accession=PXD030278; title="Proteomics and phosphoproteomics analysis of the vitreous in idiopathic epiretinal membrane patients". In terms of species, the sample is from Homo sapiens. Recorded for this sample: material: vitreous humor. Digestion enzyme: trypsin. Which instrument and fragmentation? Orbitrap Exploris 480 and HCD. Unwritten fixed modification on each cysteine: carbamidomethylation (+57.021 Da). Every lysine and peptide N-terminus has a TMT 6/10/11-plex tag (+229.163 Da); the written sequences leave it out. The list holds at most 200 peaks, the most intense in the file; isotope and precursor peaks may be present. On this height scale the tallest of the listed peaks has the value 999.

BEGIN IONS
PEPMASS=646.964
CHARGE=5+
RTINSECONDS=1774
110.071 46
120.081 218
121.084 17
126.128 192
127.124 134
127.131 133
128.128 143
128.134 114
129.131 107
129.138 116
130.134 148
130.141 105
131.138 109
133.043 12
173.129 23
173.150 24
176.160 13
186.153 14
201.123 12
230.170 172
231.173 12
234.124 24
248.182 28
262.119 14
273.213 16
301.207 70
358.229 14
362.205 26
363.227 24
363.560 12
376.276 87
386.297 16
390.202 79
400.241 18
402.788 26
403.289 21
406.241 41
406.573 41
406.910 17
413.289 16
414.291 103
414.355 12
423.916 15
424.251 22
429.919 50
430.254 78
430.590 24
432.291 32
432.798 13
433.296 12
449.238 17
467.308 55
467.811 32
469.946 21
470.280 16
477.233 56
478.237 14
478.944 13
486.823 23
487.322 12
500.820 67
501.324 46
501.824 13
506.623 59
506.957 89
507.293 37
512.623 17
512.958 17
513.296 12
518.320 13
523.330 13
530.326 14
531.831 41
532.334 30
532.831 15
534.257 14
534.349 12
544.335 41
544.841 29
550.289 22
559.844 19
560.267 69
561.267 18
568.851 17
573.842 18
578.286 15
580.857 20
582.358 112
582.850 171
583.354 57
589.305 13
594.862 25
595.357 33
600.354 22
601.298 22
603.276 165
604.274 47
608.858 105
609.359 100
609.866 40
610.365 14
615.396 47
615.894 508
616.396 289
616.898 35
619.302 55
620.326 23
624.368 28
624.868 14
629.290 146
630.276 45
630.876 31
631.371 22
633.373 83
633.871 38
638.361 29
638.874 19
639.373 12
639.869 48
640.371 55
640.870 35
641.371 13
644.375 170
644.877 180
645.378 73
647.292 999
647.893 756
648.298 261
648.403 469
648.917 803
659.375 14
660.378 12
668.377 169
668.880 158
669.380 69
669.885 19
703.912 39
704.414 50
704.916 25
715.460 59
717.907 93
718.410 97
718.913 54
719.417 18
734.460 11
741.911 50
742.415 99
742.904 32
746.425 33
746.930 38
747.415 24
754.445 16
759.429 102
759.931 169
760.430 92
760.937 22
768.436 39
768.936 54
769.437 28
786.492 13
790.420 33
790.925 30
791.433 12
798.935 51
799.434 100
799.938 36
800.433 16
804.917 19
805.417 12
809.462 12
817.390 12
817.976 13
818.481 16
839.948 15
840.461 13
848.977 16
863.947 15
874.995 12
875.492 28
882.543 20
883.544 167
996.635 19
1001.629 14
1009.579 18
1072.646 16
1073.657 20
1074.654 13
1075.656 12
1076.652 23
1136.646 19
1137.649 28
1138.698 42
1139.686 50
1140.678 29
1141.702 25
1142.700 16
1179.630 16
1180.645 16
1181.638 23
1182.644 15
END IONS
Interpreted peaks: [(376.276, "y1 +K"), (402.788, "y3(2+) +AK"), (467.308, "y4(2+) +E"), (531.831, "y5(2+) +E"), (582.358, "y6(2+) +T"), (639.869, "y7(2+) +D"), (668.377, "y8(2+) +G"), (741.911, "y9(2+) +F"), (798.935, "y10(2+) +N"), (432.291, "b3(2+) +KLY"), (500.820, "b4(2+) +H"), (544.335, "b5(2+) +S"), (363.227, "b5(3+)"), (608.858, "b6(2+) +E"), (406.241, "b6(3+)"), (644.375, "b7(2+) +A"), (429.919, "b7(3+)"), (717.907, "b8(2+) +F"), (478.944, "b8(3+)"), (768.436, "b9(2+) +T"), (512.623, "b9(3+)"), (817.976, "b10(2+) +V"), (874.995, "b11(2+) +N"), (573.842, "y6-NH3(2+)"), (659.375, "y8-H2O(2+)"), (790.420, "y10-NH3(2+)"), (839.948, "y11-NH3(2+)"), (759.429, "b9-H2O(2+)"), (809.462, "b10-NH3(2+)"), (110.071, "H immonium"), (120.081, "F immonium"), (230.170, "tag ion"), (126.128, "reporter"), (127.124, "reporter"), (127.131, "reporter"), (128.128, "reporter"), (128.134, "reporter"), (129.131, "reporter"), (129.138, "reporter"), (130.134, "reporter"), (130.141, "reporter"), (131.138, "reporter"), (121.084, "F immonium iso1"), (231.173, "tag ion iso1"), (363.560, "b5(3+) iso1"), (403.289, "y3(2+) iso1"), (406.573, "b6(3+) iso1"), (406.910, "b6(3+) iso2"), (430.254, "b7(3+) iso1"), (430.590, "b7(3+) iso2"), (467.811, "y4(2+) iso1"), (501.324, "b4(2+) iso1"), (501.824, "b4(2+) iso2"), (512.958, "b9(3+) iso1"), (513.296, "b9(3+) iso2"), (532.334, "y5(2+) iso1"), (532.831, "y5(2+) iso2"), (544.841, "b5(2+) iso1"), (609.359, "b6(2+) iso1"), (609.866, "b6(2+) iso2"), (610.365, "b6(2+) iso3"), (640.371, "y7(2+) iso1"), (640.870, "y7(2+) iso2"), (641.371, "y7(2+) iso3"), (644.877, "b7(2+) iso1"), (645.378, "b7(2+) iso2"), (668.880, "y8(2+) iso1"), (669.380, "y8(2+) iso2"), (669.885, "y8(2+) iso3"), (718.410, "b8(2+) iso1"), (718.913, "b8(2+) iso2"), (719.417, "b8(2+) iso3"), (759.931, "b9-H2O(2+) iso1"), (760.430, "b9-H2O(2+) iso2"), (760.937, "b9-H2O(2+) iso3"), (768.936, "b9(2+) iso1"), (769.437, "b9(2+) iso2"), (790.925, "y10-NH3(2+) iso1"), (791.433, "y10-NH3(2+) iso2"), (818.481, "b10(2+) iso1")]
Candidate peptides: {"KLYHSEAFTVNFGDTEEAKK": "99%"}
Matched intensity: 39%; Bonds covered: 16 of 19; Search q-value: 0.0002; From protein: Alpha-1-antitrypsin (SERPINA1, P01009); Location: 160-179; Taxon: Homo sapiens